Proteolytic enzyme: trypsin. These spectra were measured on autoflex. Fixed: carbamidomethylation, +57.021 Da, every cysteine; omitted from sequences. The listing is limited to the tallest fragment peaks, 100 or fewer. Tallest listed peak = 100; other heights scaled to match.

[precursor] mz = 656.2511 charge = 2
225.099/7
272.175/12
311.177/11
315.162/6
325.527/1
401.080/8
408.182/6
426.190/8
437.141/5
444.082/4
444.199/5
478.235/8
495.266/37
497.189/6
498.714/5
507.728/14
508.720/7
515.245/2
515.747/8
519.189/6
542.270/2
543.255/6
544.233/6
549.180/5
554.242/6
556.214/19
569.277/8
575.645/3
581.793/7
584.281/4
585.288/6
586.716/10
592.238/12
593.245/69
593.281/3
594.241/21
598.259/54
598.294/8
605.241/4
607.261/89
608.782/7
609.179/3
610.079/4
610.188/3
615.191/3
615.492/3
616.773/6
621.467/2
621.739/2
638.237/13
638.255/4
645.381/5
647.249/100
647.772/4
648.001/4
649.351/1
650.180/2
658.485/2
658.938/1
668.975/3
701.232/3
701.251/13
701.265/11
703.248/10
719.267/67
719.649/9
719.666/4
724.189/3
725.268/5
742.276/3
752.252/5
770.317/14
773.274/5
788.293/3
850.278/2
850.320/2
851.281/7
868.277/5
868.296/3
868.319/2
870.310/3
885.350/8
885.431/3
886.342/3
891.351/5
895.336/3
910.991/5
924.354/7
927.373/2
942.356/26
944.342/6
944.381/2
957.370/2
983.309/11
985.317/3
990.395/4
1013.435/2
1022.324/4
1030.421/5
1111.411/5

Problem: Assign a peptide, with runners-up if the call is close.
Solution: EAKDCDPGS[Phospho]PR [firm]

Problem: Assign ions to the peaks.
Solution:
y_2 272.18
y_5 593.25
y_7 868.30
y_9 1111.41
y_9^2+ 556.21
b_6 719.27
y_5-98 495.27
y_7-98 770.32
y_7-18 850.28
y_7-17 851.28
y_8-98 885.35
y_9-98 1013.44
b_3-18 311.18
b_4-18 426.19
b_6-18 701.25
b_9-98 942.36
b_9-18 1022.32
parent-98^2+ 607.26
parent-18^2+ 647.25
internal KDCD 519.19

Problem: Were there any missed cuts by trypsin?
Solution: Cleavage was missed after K3, for a total of 1.